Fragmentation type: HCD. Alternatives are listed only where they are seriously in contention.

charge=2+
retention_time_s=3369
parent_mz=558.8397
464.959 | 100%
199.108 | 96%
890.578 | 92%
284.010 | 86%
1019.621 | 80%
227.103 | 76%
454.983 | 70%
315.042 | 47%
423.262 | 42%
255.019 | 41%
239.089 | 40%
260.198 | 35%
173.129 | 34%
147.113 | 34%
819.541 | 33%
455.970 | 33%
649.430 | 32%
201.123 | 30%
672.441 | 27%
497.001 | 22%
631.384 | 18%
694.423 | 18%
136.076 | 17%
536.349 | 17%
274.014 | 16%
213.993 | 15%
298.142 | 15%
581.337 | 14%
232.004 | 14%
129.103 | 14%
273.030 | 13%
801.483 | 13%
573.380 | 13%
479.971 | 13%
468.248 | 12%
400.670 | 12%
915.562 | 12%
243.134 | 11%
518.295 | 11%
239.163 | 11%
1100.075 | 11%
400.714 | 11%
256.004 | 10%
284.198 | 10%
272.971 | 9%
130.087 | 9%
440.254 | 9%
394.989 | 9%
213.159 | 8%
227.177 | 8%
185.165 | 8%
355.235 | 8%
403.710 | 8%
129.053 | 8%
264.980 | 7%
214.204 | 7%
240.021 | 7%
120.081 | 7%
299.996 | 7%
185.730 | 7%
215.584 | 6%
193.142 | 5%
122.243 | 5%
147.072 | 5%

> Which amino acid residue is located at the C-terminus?
Lysine, symbol K.

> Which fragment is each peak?
129.10 -> y1-H2O+ | 130.09 -> y1-NH3+ | 136.08 -> Y immonium | 147.11 -> y1+ | 199.11 -> a2+ | 227.10 -> b2+ | 227.18 -> LL internal | 260.20 -> y2+ | 284.20 -> GLL internal | 298.14 -> b3+ | 355.24 -> AGLL internal | 423.26 -> y3+ | 440.25 -> a5+ | 468.25 -> b5+ | 536.35 -> y4+ | 581.34 -> b6+ | 649.43 -> y5+ | 694.42 -> b7+ | 819.54 -> y7+ | 890.58 -> y8+ | 1019.62 -> y9+

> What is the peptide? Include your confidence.
PEAGLLLYLK
Probability correct: 0.99

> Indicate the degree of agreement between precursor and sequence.
Calculated m/z 558.8368 implies an error of +5.2 ppm.

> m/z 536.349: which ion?
Peak at m/z 536.349, assigned y4+: the last 4 residues (LYLK), charge 1+.

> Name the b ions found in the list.
b2, b3, b5, b6 and b7.

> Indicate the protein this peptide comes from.
DNA replication ATP-dependent helicase/nuclease DNA2 (DNA2, P51530), residues 328 to 337.